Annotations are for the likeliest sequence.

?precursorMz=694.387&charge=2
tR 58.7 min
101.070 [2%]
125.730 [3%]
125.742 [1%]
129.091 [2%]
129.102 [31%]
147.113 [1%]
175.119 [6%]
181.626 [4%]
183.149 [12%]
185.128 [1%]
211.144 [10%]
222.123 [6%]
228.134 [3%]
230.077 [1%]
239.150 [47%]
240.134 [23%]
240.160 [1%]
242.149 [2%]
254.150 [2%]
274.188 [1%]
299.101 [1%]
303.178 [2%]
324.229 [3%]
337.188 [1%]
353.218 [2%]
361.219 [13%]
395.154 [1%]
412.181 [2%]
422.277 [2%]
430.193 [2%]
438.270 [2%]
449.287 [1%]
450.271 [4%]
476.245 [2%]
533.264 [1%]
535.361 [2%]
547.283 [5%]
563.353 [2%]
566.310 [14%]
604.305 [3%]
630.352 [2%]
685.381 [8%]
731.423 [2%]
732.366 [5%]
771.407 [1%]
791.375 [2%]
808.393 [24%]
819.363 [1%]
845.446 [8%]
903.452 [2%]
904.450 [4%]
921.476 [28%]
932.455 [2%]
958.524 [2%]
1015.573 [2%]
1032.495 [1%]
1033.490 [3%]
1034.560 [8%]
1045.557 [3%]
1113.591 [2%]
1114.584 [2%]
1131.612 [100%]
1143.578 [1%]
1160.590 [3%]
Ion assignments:
y1 +R: 175.119
y2 +V: 274.188
y3 +S: 361.219
y4 +D: 476.245
y5 +A: 547.283
y7 +NF: 808.393
y8 +I: 921.476
y9 +I: 1034.560
y10 +P: 1131.612
y10^2: 566.310
y11^2 +K: 630.352
b10: 1114.584
y8-NH3: 904.450
b2-H2O: 239.150
b2-NH3: 240.134
b3-NH3: 337.188
b4-H2O: 449.287
b4-NH3: 450.271
b5-NH3: 563.353
a1: 101.070
precursor-H2O^2: 685.381
internal-PI-CO: 183.149
internal-PI: 211.144
internal-IN: 228.134
internal-PII: 324.229
internal-PIIN: 438.270
Interpretation: QKPIINFADSVR
Assignment confidence: 99%
Mods: none
Chemical formula: C62H102N18O18
Calculated monoisotopic mass: 1386.7619 Da
Share of listed intensity explained: 74%
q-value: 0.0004
Order taken from the database: N6-F7

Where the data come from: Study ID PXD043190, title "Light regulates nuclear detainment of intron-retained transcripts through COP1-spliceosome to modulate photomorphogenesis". Material from Arabidopsis thaliana was analysed. Sample details: genotype: DCS3 overexpression (HA tag); treatment: immunoprecipitation bait DCS3 (HA tag). Proteins were subjected to digestion with trypsin. MS/MS on Orbitrap Fusion, fragmentation by HCD.